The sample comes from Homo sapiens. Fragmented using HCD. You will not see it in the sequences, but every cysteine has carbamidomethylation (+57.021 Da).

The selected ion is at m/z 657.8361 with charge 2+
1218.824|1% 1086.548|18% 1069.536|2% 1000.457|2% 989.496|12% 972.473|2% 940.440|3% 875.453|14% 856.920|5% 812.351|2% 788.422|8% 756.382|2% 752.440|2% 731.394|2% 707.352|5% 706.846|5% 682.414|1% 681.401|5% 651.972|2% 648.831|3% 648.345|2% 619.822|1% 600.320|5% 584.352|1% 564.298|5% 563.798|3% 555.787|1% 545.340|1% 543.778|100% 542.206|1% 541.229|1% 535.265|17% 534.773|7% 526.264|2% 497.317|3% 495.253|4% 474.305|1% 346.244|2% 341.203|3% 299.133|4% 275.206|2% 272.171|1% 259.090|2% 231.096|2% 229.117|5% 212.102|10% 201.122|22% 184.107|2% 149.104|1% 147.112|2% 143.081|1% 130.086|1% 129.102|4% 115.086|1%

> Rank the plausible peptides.
DLPNSGGEAQAKK (prob. 0.99)

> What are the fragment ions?
y1 = 147.112, y2 = 275.206, y3 = 346.244, y4 = 474.305, y5 = 545.340, y7 = 731.394, y8 = 788.422, y9 = 875.453, y10 = 989.496, y10++ = 495.253, y11 = 1086.548, y11++ = 543.778, y12++ = 600.320, b2 = 229.117, y1-H2O = 129.102, y1-NH3 = 130.086, y10-NH3 = 972.473, y11-H2O++ = 534.773, y11-NH3++ = 535.265, a2 = 201.122, prec-H2O++ = 648.831, int(PN-CO) = 184.107, int(PN) = 212.102, int(PNS) = 299.133